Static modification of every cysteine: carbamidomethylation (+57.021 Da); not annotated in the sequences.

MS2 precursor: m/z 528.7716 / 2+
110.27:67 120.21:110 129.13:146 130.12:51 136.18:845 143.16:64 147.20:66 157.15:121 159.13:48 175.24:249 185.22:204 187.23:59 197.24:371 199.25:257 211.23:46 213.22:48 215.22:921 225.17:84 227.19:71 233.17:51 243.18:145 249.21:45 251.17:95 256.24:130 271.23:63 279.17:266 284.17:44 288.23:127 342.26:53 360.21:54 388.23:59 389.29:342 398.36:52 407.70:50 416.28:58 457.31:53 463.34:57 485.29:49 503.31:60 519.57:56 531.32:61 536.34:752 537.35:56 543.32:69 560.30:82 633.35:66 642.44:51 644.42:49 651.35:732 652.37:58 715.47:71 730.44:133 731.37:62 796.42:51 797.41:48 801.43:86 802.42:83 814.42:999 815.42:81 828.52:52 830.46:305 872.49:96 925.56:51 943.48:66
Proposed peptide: EIYDFTIR
Conf.: very strong
Modifications: none; Molecular formula: C49H73N11O15; Intensity explained: 60%; From protein: DNA-directed RNA polymerase (SPN3US_0034, G5DEC7); Protein positions: 559-566; Species: Salmonella phage; Measured neutral mass: 1055.529 Da
Interpreted peaks: y6 814.42, a2 215.22, Imm-Y 136.18, y4 536.34, y5 651.35, y3 389.29, y1 175.24, b2 243.18, y2 288.23, y1-H2O 157.15, Imm-F 120.21, b2-H2O 225.17, y6 iso1 815.42, y5-H2O 633.35, y2-NH3 271.23, b4-H2O 503.31, b3-H2O 388.23, y5 iso1 652.37, y4 iso1 537.35, y6-H2O 796.42, y6++ 407.70

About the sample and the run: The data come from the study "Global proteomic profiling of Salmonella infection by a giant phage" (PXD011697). Organism(s): Salmonella phage SPN3US. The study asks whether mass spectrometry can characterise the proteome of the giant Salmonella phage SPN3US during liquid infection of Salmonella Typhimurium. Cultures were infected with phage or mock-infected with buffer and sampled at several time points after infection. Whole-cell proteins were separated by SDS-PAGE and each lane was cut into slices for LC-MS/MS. Conditions of this sample: material: cells; medium: M9CA medium with glucose. Proteins were proteolysed with trypsin. What were the spectra measured on? Orbitrap Fusion Lumos. Low-resolution MS/MS; allow 0.5 m/z on fragment masses.